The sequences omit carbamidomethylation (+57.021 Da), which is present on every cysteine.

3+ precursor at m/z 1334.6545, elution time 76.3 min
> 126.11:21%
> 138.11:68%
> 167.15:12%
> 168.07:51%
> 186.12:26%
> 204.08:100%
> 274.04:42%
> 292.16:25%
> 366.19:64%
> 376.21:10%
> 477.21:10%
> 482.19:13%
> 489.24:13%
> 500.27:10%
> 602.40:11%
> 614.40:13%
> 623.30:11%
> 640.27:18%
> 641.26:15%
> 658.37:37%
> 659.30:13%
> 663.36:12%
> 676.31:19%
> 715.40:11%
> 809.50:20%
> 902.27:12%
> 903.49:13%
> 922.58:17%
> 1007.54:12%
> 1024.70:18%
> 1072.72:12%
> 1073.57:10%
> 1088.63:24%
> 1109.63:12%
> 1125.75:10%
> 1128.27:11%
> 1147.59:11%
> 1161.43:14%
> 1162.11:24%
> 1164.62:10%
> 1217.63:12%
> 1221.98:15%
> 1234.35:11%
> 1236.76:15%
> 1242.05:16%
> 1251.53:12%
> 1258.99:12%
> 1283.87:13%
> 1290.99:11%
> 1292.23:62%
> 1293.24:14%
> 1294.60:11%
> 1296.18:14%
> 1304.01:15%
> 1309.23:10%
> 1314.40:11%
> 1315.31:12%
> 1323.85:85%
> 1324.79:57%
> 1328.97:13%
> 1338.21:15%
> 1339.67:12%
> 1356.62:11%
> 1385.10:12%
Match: SSGTGQGTPFSYSVPGQANEIVLLEAGHEPM(ox)ELLINDK 50%; or SSGTGQGTPFSYSVP(ox)GQANEIVLLEAGHEPMELLINDK 5%; or SSGTGQGTPFSYSVPGQANEIVLLEAGHEP(ox)MELLINDK 5%
The doubt is over which residue is modified.
Observed mass: 4000.942 Da
Assigned peaks for the leading candidate: 204.08 a3+, 376.21 y3+, 489.24 y4+, 500.27 b6-H2O+, 602.40 y5+, 658.37 b8-H2O+, 676.31 b8+, 715.40 y6+, 903.49 b19-H2O++ or b10-NH3+, 1007.54 b11+, 1024.70 b21-H2O++, 1088.63 y9+, 1217.63 y10+, 1296.18 b26++, 1323.85 y24++, 1328.97 parent-H2O+++, 1339.67 b14-NH3+, 1356.62 b14+

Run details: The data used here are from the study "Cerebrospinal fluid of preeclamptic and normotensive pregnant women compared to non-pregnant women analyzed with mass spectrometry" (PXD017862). Material from Homo sapiens was analysed. The sample: material: cerebrospinal fluid. Digestion of the proteins employed trypsin. The instrument in this experiment was Orbitrap Fusion Lumos; ions were fragmented by HCD. Fragment m/z values are accurate only to about 0.5.